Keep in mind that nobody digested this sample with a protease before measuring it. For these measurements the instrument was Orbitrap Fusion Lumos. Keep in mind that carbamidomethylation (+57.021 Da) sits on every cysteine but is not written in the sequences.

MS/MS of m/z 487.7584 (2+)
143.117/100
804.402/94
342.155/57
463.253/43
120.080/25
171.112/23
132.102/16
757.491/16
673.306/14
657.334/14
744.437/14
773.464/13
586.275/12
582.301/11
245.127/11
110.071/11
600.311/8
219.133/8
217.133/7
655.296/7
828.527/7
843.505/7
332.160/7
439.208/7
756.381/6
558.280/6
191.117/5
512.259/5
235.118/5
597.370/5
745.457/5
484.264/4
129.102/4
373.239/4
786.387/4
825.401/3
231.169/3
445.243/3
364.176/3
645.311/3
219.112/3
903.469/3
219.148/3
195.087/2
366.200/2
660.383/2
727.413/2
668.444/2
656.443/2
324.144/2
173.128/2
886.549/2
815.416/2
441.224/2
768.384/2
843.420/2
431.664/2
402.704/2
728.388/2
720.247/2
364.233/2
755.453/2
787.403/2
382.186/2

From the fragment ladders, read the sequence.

In neutral form, the 2+ precursor at m/z 487.7584 has a mass of 973.502 Da.

y series, reading in from the C-terminus, initial value water plus a proton (19.018):
y1 132.102: +113.084 = L/I
y2 219.133: +87.031 = S
y3 366.200: +147.067 = F
y4 463.253: +97.053 = P
y5 600.311: +137.058 = H
y6 657.334: +57.023 = G
y7 804.402: +147.068 = F
y8 903.469: +99.067 = V
Last y ion to whole peptide (MH+): 71.04 = A

b series from the N-terminal end, starting value H+ (1.007):
b2 171.112: +170.105 = possibly A + V, or G + L/I (order not shown)
b ion 512.259: +341.147 = a gap of unknown composition
b ion 756.381: +244.122 = possibly F + P, or L/I + M (order not shown)
b ion 843.420: +87.039 = S
Difference between MH+ less water and the last b ion: 113.08 = L/I

Assigned peptide AVFGHPFSL, theoretical mass 973.502 Da. The ladders do not distinguish L from I.

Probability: 99%
Fragment assignments: {"imm. H": 110.071, "imm. F": 120.080, "y1+": 132.102, "a2+": 143.117, "b2+": 171.112, "internal GH": 195.087, "internal PF-CO": 217.133, "y2+": 219.133, "internal HP": 235.118, "internal PF": 245.127, "internal PFS": 332.160, "internal FGH": 342.155, "y3+": 366.200, "internal HPF": 382.186, "y7++": 402.704, "internal FGHP": 439.208, "internal VFGH": 441.224, "y4-H2O+": 445.243, "y4+": 463.253, "a5+": 484.264, "b5+": 512.259, "y5-H2O+": 582.301, "y5+": 600.311, "y6+": 657.334, "a7+": 728.388, "b7+": 756.381, "y7-H2O+": 786.387, "y7+": 804.402, "a8+": 815.416, "b8-H2O+": 825.401, "b8+": 843.420, "y8+": 903.469}